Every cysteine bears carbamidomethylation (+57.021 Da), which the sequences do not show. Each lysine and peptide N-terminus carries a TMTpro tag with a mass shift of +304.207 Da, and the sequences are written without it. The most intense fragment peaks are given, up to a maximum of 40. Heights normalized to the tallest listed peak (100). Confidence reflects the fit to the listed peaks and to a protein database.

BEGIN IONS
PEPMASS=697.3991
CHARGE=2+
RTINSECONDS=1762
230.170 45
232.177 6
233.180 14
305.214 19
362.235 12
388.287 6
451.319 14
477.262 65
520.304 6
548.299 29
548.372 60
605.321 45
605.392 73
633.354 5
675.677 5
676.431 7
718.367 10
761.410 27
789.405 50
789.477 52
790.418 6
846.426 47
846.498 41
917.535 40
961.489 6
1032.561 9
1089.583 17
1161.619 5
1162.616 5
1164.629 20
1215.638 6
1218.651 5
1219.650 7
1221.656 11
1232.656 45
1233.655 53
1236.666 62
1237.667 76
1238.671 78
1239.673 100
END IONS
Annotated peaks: 451.319 y1, 548.372 y2, 605.392 y3, 676.431 y4, 789.477 y5, 846.498 y6, 917.535 y7, 1032.561 y8, 362.235 b1, 477.262 b2, 548.299 b3, 605.321 b4, 718.367 b5, 789.405 b6, 846.426 b7, 520.304 a3, 761.410 a6, 305.214 cleaved tag
Possible identities:
  GDAGP(+15.99)AGPK: high
Mods: oxidation on P5 | Calculated mass: 1392.7858 Da | Precursor mass error: -1.6 ppm | Intensity explained: 51% | Bond coverage: 8 of 8 | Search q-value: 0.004 | Precursor neutral mass: 1392.784 Da

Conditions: The sample derives from Homo sapiens. Digestion was done with trypsin. Instrument: Orbitrap Exploris 480; fragmentation: HCD.